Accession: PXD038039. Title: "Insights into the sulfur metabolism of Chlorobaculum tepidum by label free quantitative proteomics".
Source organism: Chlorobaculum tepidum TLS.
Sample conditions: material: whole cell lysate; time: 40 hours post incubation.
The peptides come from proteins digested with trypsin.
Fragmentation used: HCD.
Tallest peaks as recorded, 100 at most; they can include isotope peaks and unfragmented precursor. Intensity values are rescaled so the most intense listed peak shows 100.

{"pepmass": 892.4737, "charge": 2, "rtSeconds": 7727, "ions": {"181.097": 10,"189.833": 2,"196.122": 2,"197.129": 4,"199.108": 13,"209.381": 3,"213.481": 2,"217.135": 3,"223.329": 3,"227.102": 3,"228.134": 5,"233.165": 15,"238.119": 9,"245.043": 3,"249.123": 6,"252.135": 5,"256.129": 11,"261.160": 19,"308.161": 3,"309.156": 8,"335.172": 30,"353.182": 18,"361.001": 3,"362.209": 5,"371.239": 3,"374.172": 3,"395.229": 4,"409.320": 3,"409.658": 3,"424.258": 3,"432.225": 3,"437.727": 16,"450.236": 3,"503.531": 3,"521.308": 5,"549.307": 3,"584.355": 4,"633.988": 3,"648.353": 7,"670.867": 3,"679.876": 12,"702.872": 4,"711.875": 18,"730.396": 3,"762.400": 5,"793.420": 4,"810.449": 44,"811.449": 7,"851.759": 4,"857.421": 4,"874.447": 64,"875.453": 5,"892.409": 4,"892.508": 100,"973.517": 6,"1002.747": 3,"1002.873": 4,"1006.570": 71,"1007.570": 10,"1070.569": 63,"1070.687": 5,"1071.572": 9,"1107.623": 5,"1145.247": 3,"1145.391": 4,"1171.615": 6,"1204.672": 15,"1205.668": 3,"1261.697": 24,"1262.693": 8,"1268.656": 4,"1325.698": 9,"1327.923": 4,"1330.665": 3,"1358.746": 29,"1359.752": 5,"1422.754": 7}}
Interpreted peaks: 648.353 -> y5; 874.447 -> y7 +PE; 973.517 -> y8 +V; 1070.569 -> y9 +P; 1171.615 -> y10 +T; 1268.656 -> y11 +P; 1325.698 -> y12 +G; 1422.754 -> y13 +P; 711.875 -> y13++; 762.400 -> y14++ +T; 261.160 -> b2 +LF; 362.209 -> b3 +T; 371.239 -> y3-CH4SO; 584.355 -> y5-CH4SO; 810.449 -> y7-CH4SO; 857.421 -> y7-NH3; 1006.570 -> y9-CH4SO; 1107.623 -> y10-CH4SO; 1204.672 -> y11-CH4SO; 1261.697 -> y12-CH4SO; 1358.746 -> y13-CH4SO; 679.876 -> y13-CH4SO++; 702.872 -> y13-H2O++; 730.396 -> y14-CH4SO++; 793.420 -> b8-H2O; 233.165 -> a2; 238.119 -> int TPG-H2O; 252.135 -> int PGP; 256.129 -> int TPG; 353.182 -> int TPGP; 395.229 -> int PTPV; 450.236 -> int PGPTP; 549.307 -> int PGPTPV; 811.449 -> y7-CH4SO iso1; 875.453 -> y7 iso1; 1007.570 -> y9-CH4SO iso1; 1071.572 -> y9 iso1; 1205.668 -> y11-CH4SO iso1; 1262.693 -> y12-CH4SO iso1; 1359.752 -> y13-CH4SO iso1
Putative IDs: {"LFTPGPTPVPENVM(+15.99)LR": "99%"}
Intensity explained: 66%
Bond coverage: 9 of 15
Protein: Aminotransferase, class V (CT0070, Q8KG98)
Protein positions: 5-20
Protein's organism: Chlorobaculum tepidum
Measured neutral mass: 1782.933 Da